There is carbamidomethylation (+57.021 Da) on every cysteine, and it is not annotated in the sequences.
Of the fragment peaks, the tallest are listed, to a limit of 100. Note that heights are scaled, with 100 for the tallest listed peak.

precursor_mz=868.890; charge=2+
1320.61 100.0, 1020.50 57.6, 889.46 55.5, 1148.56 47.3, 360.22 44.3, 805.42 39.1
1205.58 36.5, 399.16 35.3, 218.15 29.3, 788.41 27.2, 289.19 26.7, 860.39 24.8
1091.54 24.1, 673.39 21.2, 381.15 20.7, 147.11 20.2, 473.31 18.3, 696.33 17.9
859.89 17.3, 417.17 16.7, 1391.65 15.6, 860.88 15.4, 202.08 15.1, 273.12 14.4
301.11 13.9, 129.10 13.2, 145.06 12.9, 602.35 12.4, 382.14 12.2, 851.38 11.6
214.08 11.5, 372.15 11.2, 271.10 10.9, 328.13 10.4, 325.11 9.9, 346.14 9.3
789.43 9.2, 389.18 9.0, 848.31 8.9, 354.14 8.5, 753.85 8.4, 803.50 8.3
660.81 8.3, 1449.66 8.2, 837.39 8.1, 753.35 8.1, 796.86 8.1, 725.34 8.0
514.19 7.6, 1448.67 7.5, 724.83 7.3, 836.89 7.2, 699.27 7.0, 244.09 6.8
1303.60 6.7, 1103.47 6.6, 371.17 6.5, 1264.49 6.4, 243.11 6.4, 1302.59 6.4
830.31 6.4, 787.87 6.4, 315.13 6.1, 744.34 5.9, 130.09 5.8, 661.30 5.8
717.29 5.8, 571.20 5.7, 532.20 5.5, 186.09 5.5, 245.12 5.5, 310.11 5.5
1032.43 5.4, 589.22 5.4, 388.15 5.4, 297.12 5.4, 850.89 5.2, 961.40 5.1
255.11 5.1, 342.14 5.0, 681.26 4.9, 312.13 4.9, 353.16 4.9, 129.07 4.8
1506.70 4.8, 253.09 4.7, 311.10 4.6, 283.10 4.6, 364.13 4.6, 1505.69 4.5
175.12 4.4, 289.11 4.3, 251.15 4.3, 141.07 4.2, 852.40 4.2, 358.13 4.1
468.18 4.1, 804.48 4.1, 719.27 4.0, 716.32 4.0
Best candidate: GSSGGAN[+0.9840]GGAMTDAEIAAAK (confidence 99%)
Mods: deamidation on N7; Elemental formula: C68H113N21O30S; Calculated mass: 1735.7683 Da; Share of listed intensity explained: 75%; Bond coverage: 18 of 19; Residues the ladder does not order: G1-S2
Peaks accounted for: {"internal GA": 129.07, "y1-H2O": 129.10, "y1-NH3": 130.09, "b2": 145.06, "y1": 147.11, "internal GGA": 186.09, "internal SGG": 202.08, "b3-H2O": 214.08, "y2": 218.15, "internal GAN[+0.9840]": 244.09, "b4-H2O": 271.10, "internal SGGA": 273.12, "b4": 289.11, "y3": 289.19, "internal GGAN[+0.9840]": 301.11, "b5-H2O": 328.13, "b5": 346.14, "y4": 360.22, "a6": 389.18, "b6-H2O": 399.16, "b6": 417.17, "y5": 473.31, "b7-H2O": 514.19, "b7": 532.20, "b8": 589.22, "y6": 602.35, "y14++": 660.81, "y7": 673.39, "y15++": 696.33, "b10-H2O": 699.27, "y16-NH3++": 716.32, "b10": 717.29, "y16++": 724.83, "y16++ M+1": 725.34, "y17-H2O++": 744.34, "y17++": 753.35, "y17++ M+1": 753.85, "y18-H2O++": 787.87, "y8": 788.41, "y18++": 796.86, "b11-H2O": 830.31, "b11": 848.31, "parent-H2O++": 859.89, "parent-H2O++ M+1": 860.39, "y9": 889.46, "y10": 1020.50, "y11": 1091.54, "y12": 1148.56, "y13": 1205.58, "b15": 1264.49, "y14-H2O": 1302.59, "y14-H2O M+1": 1303.60, "y14": 1320.61, "y15": 1391.65, "y16": 1448.67, "y16 M+1": 1449.66, "y17": 1505.69, "y17 M+1": 1506.70}

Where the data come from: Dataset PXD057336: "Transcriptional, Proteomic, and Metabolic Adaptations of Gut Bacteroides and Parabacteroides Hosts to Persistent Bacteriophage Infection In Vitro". Cleaved with trypsin. Acquired on Orbitrap Exploris 480 with HCD.